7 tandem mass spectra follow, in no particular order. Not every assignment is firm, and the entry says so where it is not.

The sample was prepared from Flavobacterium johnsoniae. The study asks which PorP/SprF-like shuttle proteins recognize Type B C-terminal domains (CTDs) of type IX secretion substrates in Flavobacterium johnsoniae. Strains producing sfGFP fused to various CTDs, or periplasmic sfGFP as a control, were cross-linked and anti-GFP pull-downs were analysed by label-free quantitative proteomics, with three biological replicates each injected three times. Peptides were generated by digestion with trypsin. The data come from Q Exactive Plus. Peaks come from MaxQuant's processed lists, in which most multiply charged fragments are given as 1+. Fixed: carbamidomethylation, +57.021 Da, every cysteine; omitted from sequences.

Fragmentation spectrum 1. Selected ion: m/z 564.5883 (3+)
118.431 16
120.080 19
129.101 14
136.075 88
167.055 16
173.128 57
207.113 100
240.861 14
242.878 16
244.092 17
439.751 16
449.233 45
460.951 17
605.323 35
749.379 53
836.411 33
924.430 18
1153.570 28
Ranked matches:
1. SFDGAQYSSGSGVSSQK - 0.90
Modifications: none
Order taken from the database: S1-S8, G10-S11, G12-V13, S14-K17
What each peak is: Imm-F (120.080) | y1-H2O (129.101) | Imm-Y (136.075) | a2 (207.113) | DGA internal (244.092) | y4 (449.233) | y6 (605.323) | y8 (749.379) | y9 (836.411)

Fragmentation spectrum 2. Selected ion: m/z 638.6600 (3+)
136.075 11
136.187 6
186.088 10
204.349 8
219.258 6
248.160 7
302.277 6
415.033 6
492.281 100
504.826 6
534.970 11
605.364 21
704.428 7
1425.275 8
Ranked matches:
1. TGFDM[Oxidation]IVTGSGQVIPFTK - 0.60
What each peak is: GQ internal (186.088) | y2 (248.160) | y4 (492.281) | y5 (605.364) | y6 (704.428)

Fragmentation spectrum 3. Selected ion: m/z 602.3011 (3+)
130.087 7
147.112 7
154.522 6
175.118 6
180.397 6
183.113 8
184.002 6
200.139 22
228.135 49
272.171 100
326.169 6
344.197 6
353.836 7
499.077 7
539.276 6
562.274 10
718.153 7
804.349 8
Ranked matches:
1. LNIPVFAM[Oxidation]VDTNSDPR - 0.90
Modifications: oxidation on M8
Order taken from the database: L1-N2, I3-V9, D10-D14
What each peak is: y1 (175.118) | a2 (200.139) | b2 (228.135) | y2 (272.171) | PVF internal (344.197) | PVFAM[Oxidation] internal (562.274) | y7 (804.349)

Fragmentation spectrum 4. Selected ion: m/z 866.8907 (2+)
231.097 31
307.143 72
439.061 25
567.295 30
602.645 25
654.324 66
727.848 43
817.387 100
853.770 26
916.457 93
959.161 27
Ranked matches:
1. EENDTDIVYSFLCK - 0.90
Modifications: only the fixed ones
Order taken from the database: E1-I7, F11-L12, C13-K14
What each peak is: a2 (231.097) | y2 (307.143) | y4 (567.295) | y5 (654.324) | y6 (817.387) | y7 (916.457)

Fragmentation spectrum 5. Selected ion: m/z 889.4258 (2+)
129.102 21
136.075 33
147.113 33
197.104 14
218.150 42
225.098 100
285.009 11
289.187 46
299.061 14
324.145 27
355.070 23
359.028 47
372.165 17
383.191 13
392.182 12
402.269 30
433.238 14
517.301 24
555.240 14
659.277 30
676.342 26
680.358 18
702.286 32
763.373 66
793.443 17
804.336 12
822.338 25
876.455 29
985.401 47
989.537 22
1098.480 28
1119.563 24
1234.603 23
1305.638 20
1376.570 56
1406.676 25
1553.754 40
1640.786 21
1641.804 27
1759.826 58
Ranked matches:
1. HSFTADYYLYDIAAK - 0.99
Modifications: none
Order taken from the database: none
What each peak is: y1-H2O (129.102) | Imm-Y (136.075) | y1 (147.113) | a2 (197.104) | y2 (218.150) | b2 (225.098) | y3 (289.187) | b3 (372.165) | LYD internal (392.182) | y4 (402.269) | y5 (517.301) | DYYL internal (555.240) | b6 (659.277) | y6 (680.358) | y7 (793.443) | b7-H2O (804.336) | b7 (822.338) | b8 (985.401) | b9 (1098.480) | y9 (1119.563) | y10 (1234.603) | y11 (1305.638) | b11 (1376.570) | y12 (1406.676) | y13 (1553.754) | y14 (1640.786) | y14 M+1 (1641.804)

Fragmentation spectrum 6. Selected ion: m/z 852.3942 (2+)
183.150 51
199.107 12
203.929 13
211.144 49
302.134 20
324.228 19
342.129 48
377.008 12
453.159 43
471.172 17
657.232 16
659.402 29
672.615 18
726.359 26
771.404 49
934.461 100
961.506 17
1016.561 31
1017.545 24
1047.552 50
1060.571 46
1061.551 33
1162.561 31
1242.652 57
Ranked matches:
1. [Gln->pyro-Glu]-QETEADLYSYNFLK - 0.90
Modifications: cyclisation to pyroglutamate on the N-terminus
Order taken from the database: Q1-T3, A5-D6, S9-K14
What each peak is: TEA internal (302.134) | b3 (342.129) | b4-H2O (453.159) | b4 (471.172) | b6 (657.232) | y6 (771.404) | y7 (934.461) | y8 (1047.552)

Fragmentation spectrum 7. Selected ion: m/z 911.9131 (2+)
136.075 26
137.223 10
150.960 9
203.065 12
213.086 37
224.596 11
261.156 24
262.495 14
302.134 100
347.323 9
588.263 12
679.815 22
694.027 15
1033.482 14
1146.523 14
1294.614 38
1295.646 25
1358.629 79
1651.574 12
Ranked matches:
1. SDVYPDLFDTM[Oxidation]YVNK - 0.90
Modifications: oxidation on M11
Order taken from the database: S1-D2, P5-L7, F8-V13, N14-K15
What each peak is: Imm-Y (136.075) | b2 (203.065) | PD internal (213.086) | y2 (261.156) | b3 (302.134) | PDLFD internal (588.263) | y11 2+ (679.815) | y8 (1033.482) | y11 (1358.629)